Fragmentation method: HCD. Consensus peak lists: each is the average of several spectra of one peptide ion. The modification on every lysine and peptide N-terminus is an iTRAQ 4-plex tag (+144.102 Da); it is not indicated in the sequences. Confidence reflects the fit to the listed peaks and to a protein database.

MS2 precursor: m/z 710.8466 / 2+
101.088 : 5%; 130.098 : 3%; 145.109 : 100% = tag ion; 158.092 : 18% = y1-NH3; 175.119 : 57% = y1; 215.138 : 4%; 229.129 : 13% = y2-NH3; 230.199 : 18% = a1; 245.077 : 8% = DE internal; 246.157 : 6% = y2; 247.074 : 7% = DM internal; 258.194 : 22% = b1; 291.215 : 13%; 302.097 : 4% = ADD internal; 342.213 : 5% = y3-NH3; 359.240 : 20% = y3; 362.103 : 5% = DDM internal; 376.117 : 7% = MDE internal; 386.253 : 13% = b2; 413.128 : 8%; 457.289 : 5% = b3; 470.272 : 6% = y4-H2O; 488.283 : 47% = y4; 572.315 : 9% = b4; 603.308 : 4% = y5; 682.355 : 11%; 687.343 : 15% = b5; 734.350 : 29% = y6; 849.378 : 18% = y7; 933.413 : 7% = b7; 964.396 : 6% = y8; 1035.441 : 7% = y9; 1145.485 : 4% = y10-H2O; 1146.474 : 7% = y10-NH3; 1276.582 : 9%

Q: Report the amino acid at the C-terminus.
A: Residue: arginine (R).

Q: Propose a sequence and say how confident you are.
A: {"LQADDMDELAR": 0.99}

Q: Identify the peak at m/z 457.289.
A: Ion: b3. m/z: 457.289. Corresponds to the first 3 residues (LQA), charge 1+.

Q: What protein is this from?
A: Ferredoxin--nitrite reductase, chloroplastic (NIR1, Q39161), residues 399 to 409.